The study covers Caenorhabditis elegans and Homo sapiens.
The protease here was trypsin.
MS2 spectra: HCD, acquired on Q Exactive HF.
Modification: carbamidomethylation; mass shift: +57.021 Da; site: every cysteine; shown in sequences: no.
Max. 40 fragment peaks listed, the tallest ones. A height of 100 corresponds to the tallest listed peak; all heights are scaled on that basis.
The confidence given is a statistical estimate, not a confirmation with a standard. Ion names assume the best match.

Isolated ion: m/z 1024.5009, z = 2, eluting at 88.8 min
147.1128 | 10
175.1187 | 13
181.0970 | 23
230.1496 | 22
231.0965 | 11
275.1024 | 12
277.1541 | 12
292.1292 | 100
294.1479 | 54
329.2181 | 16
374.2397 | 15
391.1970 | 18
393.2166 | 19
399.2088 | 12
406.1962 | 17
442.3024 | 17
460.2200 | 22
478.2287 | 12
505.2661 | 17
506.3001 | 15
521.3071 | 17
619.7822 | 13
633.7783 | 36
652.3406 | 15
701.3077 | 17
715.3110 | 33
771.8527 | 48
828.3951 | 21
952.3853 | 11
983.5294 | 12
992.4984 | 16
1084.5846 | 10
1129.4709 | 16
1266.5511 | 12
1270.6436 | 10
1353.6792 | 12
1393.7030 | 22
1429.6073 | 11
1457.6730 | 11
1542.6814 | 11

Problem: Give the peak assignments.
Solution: y1 +K at 147.1128; y2 +M[+15.9949] at 294.1479; y3 +V at 393.2166; y4 +L at 506.3001; y12 at 1457.6730; b2 +YQ at 292.1292; b3 +V at 391.1970; b4 +S at 478.2287; b11 at 1266.5511; b11++ at 633.7783; b12 +Y at 1429.6073; b12++ at 715.3110; b13++ +L at 771.8527; b14++ +L at 828.3951; y2-CH4SO at 230.1496; y3-CH4SO at 329.2181; y4-CH4SO at 442.3024; b2-NH3 at 275.1024; b4-H2O at 460.2200; precursor-CH4SO++ at 992.4984; int. YL at 277.1541

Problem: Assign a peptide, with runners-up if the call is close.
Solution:
* YQVSIHDNGDHYLLVM[+15.9949]K [0.99]

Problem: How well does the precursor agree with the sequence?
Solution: The deviation from the calculated m/z of 1024.4989 is +1.9 ppm.

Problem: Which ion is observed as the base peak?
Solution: Ion: b2. m/z: 292.1292. Corresponds to the first 2 residues (YQ), charge 1+.

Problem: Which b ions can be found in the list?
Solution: b2, b3, b4, b11, b12, b13 and b14.